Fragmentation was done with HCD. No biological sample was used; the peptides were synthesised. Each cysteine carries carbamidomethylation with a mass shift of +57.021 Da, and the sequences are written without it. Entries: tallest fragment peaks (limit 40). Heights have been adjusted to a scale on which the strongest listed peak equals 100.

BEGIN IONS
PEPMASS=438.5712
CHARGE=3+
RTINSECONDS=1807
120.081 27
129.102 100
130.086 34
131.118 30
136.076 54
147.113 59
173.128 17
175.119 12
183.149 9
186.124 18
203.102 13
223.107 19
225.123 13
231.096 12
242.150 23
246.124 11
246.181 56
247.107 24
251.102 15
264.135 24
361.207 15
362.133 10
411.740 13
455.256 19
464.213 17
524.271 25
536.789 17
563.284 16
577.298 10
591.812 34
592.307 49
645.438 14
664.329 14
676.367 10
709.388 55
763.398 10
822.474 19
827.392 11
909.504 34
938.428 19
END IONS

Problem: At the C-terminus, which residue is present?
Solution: K, that is, lysine.

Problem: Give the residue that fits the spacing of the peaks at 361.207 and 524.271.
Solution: The gap equals 163.064 and corresponds to tyrosine (Y), which has a residue mass of 163.063.

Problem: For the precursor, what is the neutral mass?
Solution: The m/z less the proton mass (1.00728), all multiplied by 3, is 1312.692 Da.

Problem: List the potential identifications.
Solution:
- IQYSLGKYDVK [good, 90%]

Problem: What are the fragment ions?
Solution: [(129.10, "y1-H2O"), (130.09, "y1-NH3"), (136.08, "imm(Y)"), (147.11, "y1"), (186.12, "int. GK"), (223.11, "int. YS-CO"), (225.12, "b2-NH3"), (242.15, "b2"), (246.18, "y2"), (251.10, "int. YS"), (361.21, "y3"), (411.74, "y7(2+)"), (455.26, "y8(2+)"), (464.21, "int. GKYD"), (524.27, "y4"), (536.79, "y9(2+)"), (591.81, "y10-H2O(2+)"), (592.31, "y10-NH3(2+)"), (709.39, "y6"), (822.47, "y7"), (909.50, "y8")]

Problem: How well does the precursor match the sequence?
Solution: A theoretical m/z of 438.5748 puts the error at -8.3 ppm.

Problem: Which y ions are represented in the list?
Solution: y1, y2, y3, y4, y6, y7, y8 and y9.

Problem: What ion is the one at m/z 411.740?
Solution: The signal at m/z 411.740 corresponds to y7(2+), namely the last 7 residues (LGKYDVK), charge 2+.

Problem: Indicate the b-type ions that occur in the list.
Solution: b2.